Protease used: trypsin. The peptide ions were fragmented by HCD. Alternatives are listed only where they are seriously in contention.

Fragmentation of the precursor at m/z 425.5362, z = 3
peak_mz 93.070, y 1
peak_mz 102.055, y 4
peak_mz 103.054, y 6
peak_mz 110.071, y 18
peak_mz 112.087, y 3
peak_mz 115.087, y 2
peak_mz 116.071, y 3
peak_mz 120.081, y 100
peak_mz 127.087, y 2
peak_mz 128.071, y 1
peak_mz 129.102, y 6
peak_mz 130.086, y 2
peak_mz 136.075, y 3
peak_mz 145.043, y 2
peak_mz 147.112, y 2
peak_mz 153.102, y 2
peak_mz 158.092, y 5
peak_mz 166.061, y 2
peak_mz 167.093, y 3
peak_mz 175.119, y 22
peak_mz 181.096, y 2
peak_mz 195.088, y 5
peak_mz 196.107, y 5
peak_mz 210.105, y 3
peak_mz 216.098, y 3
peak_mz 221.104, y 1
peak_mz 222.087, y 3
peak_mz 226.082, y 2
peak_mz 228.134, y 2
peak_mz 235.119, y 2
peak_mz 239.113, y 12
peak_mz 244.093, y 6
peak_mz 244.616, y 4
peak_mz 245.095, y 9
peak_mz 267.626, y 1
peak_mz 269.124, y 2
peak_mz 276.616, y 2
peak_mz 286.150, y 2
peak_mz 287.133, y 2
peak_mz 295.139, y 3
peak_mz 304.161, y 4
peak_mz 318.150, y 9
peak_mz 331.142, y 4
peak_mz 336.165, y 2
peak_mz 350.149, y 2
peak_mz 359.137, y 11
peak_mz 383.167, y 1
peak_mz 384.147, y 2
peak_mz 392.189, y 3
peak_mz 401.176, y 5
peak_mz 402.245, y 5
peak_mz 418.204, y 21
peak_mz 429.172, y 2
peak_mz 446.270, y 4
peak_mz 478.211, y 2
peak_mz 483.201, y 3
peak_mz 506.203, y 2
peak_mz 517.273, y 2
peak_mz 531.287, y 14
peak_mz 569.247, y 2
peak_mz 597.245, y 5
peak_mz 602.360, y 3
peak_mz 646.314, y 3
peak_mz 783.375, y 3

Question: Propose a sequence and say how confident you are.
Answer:
1. THPM(+15.99)NFLNER 0.99

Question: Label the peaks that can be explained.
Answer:
175.12  y1 +R
304.16  y2 +E
418.20  y3 +N
531.29  y4 +L
239.11  b2 +TH
336.17  b3 +P
483.20  b4 +M(+15.99)
597.25  b5 +N
158.09  y1-NH3
286.15  y2-H2O
287.13  y2-NH3
401.18  y3-NH3
221.10  b2-H2O
569.25  a5
216.10  internal-NE-CO
226.08  internal-NE-H2O
228.13  internal-LN
235.12  internal-HP
244.09  internal-NE
245.10  internal-PM(+15.99)
359.14  internal-PM(+15.99)N
506.20  internal-PM(+15.99)NF
102.06  immonium E
110.07  immonium H
112.09  immonium R-NH3
120.08  immonium F

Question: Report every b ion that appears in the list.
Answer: b2, b3, b4 and b5.

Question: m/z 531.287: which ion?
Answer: For m/z 531.287, the assignment is y4: the last 4 residues (LNER), charge 1+.

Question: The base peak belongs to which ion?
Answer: At m/z 120.081 the ion is immonium F, which denotes the immonium ion of phenylalanine.